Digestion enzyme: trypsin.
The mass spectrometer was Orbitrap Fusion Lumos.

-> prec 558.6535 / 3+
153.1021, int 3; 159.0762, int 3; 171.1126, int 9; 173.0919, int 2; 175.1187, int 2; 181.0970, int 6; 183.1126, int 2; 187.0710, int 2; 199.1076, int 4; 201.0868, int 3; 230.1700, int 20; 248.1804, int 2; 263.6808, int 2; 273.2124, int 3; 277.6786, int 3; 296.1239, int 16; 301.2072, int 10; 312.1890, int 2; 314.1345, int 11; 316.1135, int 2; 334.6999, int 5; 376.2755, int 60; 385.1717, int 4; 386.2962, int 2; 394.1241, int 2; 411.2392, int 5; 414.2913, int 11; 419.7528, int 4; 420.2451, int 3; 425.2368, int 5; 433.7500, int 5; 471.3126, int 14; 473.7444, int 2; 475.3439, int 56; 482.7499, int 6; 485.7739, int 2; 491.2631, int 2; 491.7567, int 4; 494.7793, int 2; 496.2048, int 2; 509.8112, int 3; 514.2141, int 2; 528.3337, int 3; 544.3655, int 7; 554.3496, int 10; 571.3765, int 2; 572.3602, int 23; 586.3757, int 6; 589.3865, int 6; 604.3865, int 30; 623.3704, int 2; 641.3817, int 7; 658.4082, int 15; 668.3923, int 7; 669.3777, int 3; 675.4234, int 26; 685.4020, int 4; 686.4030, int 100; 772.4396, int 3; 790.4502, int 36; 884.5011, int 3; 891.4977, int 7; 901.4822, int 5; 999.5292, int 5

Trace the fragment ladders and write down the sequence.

Precursor record: m/z 558.6535 | charge 3+ | neutral mass 1672.939 Da.

From a start of water plus a proton (19.018), the y ions read from the C-terminal end:
y1 376.2755: +357.2577 = K(+229.16)
y2 475.3439: +99.0684 = V
y3 604.3865: +129.0426 = E
y4 675.4234: +71.0369 = A
y5 790.4502: +115.0268 = a mass that would fit D
y6 891.4977: +101.0475 = T
From: last y ion; to: whole peptide (MH+); difference: 782.45 = a gap, left open

b series read N-terminus first; origin at a proton (1.007):
b1 301.2072: +300.1999 = A with the terminal +229.16
b2 414.2913: +113.0841 = L/I
b3 471.3126: +57.0213 = G
b4 572.3602: +101.0476 = T
b5 686.4030: +114.0428 = N
b7 884.5011: +198.0981 = a gap that fits P + T (order open)
b8 999.5292: +115.0281 = a mass that would fit D

The complement of y 891.4977 lies 97.05 from b 686.4030: P

These steps get as far as (tmt)-ALGTNPT(115.0281 Da)AEVK(tmt), leaving the gaps open. Mass does not tell L from I, so L stands for either.

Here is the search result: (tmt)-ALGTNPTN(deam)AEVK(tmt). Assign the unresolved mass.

N(deam) accounts for the 115.0281 gap (calc. 115.027).
The whole peptide comes to 1672.940 Da, against 1672.939 measured.

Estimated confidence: 0.99
Fragment assignments: 159.0762 int(GT); 171.1126 int(LG); 173.0919 int(AE-CO); 181.0970 int(PT-H2O); 187.0710 int(N(deam)A); 199.1076 int(PT); 201.0868 int(AE); 230.1700 tag ion; 273.2124 a1; 296.1239 int(PTN(deam)-H2O); 301.2072 b1; 314.1345 int(PTN(deam)); 316.1135 int(N(deam)AE); 376.2755 y1; 385.1717 int(PTN(deam)A); 386.2962 a2; 414.2913 b2; 471.3126 b3; 475.3439 y2; 485.7739 y7-H2O++; 494.7793 y7++; 514.2141 int(PTN(deam)AE); 544.3655 a4; 554.3496 b4-H2O; 572.3602 b4; 586.3757 y3-H2O; 604.3865 y3; 658.4082 a5; 668.3923 b5-H2O; 669.3777 b5-NH3; 675.4234 y4; 686.4030 b5; 772.4396 y5-H2O; 790.4502 y5; 884.5011 b7; 891.4977 y6; 999.5292 b8